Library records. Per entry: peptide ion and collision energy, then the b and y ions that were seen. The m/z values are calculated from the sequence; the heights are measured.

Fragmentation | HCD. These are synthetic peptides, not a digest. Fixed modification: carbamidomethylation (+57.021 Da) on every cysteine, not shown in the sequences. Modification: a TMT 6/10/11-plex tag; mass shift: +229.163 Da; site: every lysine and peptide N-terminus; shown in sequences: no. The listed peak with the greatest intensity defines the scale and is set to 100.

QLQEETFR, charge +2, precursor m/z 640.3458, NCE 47
175.119	82 (y1)
322.187	20 (y2)
358.229	100 (b1)
423.235	25 (y3)
471.313	49 (b2)
552.278	18 (y4)
599.371	46 (b3)
681.320	6 (y5)
728.414	29 (b4)
809.379	4 (y6)
857.457	14 (b5)
922.463	8 (y7)

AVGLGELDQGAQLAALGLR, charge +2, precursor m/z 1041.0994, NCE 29
175.119	29 (y1)
301.207	57 (b1)
345.224	14 (y3)
400.276	57 (b2)
457.297	29 (b3)
570.381	43 (b4)
627.403	14 (b5)
756.445	43 (b6)
869.529	29 (b7)
969.584	29 (y10)
984.556	100 (b8)
1097.643	100 (y11)
1112.615	14 (b9)
1212.670	29 (y12)
1325.754	29 (y13)
1511.818	43 (y15)
1624.902	14 (y16)
1681.923	43 (y17)
1780.992	29 (y18)

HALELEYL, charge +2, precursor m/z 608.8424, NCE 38
132.102	11 (y1)
295.165	30 (y2)
340.700	71 (b4²⁺)
367.229	33 (b1)
397.242	21 (b5²⁺)
438.266	54 (b2)
461.763	5 (b6²⁺)
551.350	35 (b3)
680.393	100 (b4)
793.477	30 (b5)
922.520	31 (b6)

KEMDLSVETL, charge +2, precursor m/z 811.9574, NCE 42
132.102	24 (y1)
233.150	27 (y2)
538.315	58 (b5²⁺)
581.831	100 (b6²⁺)
587.428	12 (b1)
631.365	9 (b7²⁺)
695.886	9 (b8²⁺)
716.471	9 (b2)
847.511	3 (b3)
962.538	30 (b4)
1075.622	9 (b5)
1162.654	9 (b6)

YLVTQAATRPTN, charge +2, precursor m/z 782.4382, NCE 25
331.161	38 (y3)
393.234	50 (b1)
487.262	6 (y4)
506.318	38 (b2)
588.310	6 (y5)
605.386	50 (b3)
617.361	100 (b9²⁺)
659.347	12 (y6)
706.434	12 (b4)
716.411	38 (b11²⁺)
730.384	12 (y7)
834.492	12 (b5)
858.443	12 (y8)
905.529	6 (b6)
959.490	31 (y9)
976.567	6 (b7)
1058.559	12 (y10)
1077.614	6 (b8)
1171.643	19 (y11)

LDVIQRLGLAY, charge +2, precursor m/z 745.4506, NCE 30
182.081	7 (y1)
253.118	16 (y2)
343.254	40 (b1)
458.281	100 (b2)
477.800	30 (b6²⁺)
534.342	8 (b7²⁺)
557.350	23 (b3)
562.853	15 (b8²⁺)
619.395	49 (b9²⁺)
654.914	85 (b10²⁺)
670.434	31 (b4)
692.409	11 (y6)
798.492	15 (b5)
820.468	12 (y7)
933.552	19 (y8)
1032.620	58 (y9)
1147.647	38 (y10)

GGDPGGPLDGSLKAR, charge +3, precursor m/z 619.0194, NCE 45
175.119	23 (y1)
246.156	4 (y2)
287.192	6 (b1)
344.213	6 (b2)
430.779	28 (y6²⁺)
459.240	100 (b3)
488.293	2 (y7²⁺)
556.293	3 (b4)
593.361	4 (y9²⁺)
603.414	2 (y3)
613.314	10 (b5)
621.872	4 (y10²⁺)
650.383	3 (y11²⁺)
670.336	39 (b6)
698.909	9 (y12²⁺)
716.498	1 (y4)
803.530	1 (y5)
860.552	17 (y6)
880.473	1 (b8)
975.578	8 (y7)
995.500	4 (b9)
1088.662	3 (y8)
1139.553	1 (b11)
1185.715	3 (y9)
1299.758	3 (y11)

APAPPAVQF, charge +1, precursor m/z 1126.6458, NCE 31
301.207	17 (b1)
398.260	5 (b2)
469.297	38 (b3)
561.303	6 (y5)
566.350	4 (b4)
658.356	100 (y6)
729.393	2 (y7)
734.440	15 (b6)
826.446	12 (y8)
833.508	15 (b7)
961.567	8 (b8)

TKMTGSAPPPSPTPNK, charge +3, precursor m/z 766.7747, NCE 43
294.189	18 (y3²⁺)
331.218	4 (b1)
344.742	3 (b2²⁺)
376.276	25 (y1)
393.240	3 (y5²⁺)
410.262	4 (b3²⁺)
436.756	4 (y6²⁺)
460.786	9 (b4²⁺)
485.282	3 (y7²⁺)
489.296	22 (b5²⁺)
490.319	16 (y2)
532.812	88 (b6²⁺)
533.808	45 (y8²⁺)
568.331	44 (b7²⁺)
582.335	2 (y9²⁺)
587.371	100 (y3)
616.857	9 (b8²⁺)
617.853	2 (y10²⁺)
665.384	1 (b9²⁺)
688.419	11 (y4)
785.472	33 (y5)
819.516	7 (b3)
872.504	13 (y6)
920.564	4 (b4)
969.557	14 (y7)
977.585	10 (b5)
1064.617	19 (b6)
1066.609	12 (y8)
1135.655	7 (b7)
1163.662	2 (y9)

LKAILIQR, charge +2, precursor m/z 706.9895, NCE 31
175.119	100 (y1)
303.178	14 (y2)
343.254	18 (b1)
416.262	12 (y3)
442.820	13 (b4²⁺)
499.362	36 (b5²⁺)
529.346	12 (y4)
535.866	15 (y7²⁺)
555.904	39 (b6²⁺)
619.934	55 (b7²⁺)
642.430	7 (y5)
700.512	13 (b2)
713.467	19 (y6)
771.549	12 (b3)
884.633	27 (b4)
997.717	29 (b5)
1070.725	28 (y7)
1110.802	31 (b6)
1238.860	68 (b7)